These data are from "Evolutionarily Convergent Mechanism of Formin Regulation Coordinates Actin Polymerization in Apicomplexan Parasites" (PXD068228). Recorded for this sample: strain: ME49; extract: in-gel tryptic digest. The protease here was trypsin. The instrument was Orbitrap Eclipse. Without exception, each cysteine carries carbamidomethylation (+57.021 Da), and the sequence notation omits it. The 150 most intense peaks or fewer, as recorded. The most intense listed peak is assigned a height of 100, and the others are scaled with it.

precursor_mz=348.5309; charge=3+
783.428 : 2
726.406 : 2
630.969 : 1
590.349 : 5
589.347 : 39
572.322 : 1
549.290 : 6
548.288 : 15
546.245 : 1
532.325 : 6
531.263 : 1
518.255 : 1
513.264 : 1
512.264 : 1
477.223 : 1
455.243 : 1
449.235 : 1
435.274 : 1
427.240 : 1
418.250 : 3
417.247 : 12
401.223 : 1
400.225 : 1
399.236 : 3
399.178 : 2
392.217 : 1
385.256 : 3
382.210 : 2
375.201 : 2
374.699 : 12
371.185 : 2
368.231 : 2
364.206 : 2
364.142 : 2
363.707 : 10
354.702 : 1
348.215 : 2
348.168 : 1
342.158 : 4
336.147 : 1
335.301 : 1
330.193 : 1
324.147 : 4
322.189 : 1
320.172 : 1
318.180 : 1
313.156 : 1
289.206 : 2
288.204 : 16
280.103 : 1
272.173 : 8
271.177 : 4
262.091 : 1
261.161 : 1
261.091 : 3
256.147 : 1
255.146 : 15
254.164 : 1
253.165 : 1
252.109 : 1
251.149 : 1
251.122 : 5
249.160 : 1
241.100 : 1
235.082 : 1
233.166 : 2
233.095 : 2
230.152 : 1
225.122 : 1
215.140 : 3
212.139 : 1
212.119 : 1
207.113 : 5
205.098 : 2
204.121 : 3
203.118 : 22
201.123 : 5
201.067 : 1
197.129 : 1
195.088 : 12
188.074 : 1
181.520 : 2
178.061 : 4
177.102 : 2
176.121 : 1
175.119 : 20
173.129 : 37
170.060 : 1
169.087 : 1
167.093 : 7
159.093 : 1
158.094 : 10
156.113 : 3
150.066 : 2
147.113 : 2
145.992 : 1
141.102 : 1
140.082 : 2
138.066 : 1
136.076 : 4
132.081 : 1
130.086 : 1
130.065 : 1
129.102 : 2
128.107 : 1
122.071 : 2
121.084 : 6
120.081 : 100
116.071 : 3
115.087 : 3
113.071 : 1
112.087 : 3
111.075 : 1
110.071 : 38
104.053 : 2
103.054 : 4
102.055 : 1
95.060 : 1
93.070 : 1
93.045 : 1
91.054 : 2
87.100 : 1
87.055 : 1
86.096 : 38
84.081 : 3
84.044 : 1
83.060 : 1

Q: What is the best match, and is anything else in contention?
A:
#1 IFGHGFLPR, 0.99

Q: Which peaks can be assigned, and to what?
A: 86.096: L/I immonium; 87.100: L/I immonium M+1; 110.071: H immonium; 111.075: H immonium M+1; 112.087: R-NH3 immonium; 120.081: F immonium; 121.084: F immonium M+1; 158.094: y1-NH3; 167.093: internal GH-CO; 175.119: y1; 176.121: y1 M+1; 177.102: internal FG-CO; 195.088: internal GH; 205.098: internal FG; 233.166: a2; 252.109: internal GHG; 255.146: y2-NH3; 256.147: y2-NH3 M+1; 261.161: b2; 272.173: y2; 318.180: b3; 342.158: internal FGH; 363.707: y6^2; 364.206: y6^2 M+1; 368.231: y3-NH3; 385.256: y3; 392.217: y7^2; 399.178: internal FGHG; 455.243: b4; 512.264: b5; 513.264: b5 M+1; 532.325: y4; 572.322: y5-NH3; 589.347: y5; 590.349: y5 M+1; 726.406: y6; 783.428: y7

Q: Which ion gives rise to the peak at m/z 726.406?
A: The ion observed at m/z 726.406 is y6. It represents the last 6 residues (HGFLPR), charge 1+.

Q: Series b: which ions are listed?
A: b2, b3, b4 and b5.